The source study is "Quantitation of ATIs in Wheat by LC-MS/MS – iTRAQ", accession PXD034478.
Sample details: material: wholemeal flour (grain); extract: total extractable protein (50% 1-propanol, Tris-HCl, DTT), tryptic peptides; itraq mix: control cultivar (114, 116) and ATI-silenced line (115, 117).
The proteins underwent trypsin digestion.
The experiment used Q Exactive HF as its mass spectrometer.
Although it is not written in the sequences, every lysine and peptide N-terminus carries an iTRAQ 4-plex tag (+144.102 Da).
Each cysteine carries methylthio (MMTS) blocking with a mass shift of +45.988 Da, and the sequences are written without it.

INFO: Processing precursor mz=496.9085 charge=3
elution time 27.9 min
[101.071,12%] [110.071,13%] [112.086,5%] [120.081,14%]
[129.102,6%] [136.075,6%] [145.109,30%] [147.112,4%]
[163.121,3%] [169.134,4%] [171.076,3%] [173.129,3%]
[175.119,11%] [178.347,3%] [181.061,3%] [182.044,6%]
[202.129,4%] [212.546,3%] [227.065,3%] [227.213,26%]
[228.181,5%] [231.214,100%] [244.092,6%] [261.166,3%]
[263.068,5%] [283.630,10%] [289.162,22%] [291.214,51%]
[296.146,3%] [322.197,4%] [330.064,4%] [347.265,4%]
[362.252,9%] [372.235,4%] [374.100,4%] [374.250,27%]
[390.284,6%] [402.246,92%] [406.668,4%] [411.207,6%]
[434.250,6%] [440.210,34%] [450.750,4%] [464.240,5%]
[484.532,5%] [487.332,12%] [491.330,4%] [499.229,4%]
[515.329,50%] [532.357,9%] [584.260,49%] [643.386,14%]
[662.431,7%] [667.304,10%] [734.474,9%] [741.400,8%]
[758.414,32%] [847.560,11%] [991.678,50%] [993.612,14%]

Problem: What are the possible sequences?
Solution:
#1 GSLLQDM(+15.99)SGCK [99%]

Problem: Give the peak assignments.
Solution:
- 291.214: y1
- 440.210: y2
- 584.260: y4
- 202.129: b1
- 289.162: b2
- 402.246: b3
- 515.329: b4
- 643.386: b5
- 758.414: b6
- 283.630: y4-H2O^2
- 667.304: y5-CH4SO
- 261.166: a2
- 374.250: a3
- 487.332: a4
- 244.092: internal QD
- 263.068: internal DM(+15.99)
- 101.071: immonium Q
- 145.109: intact tag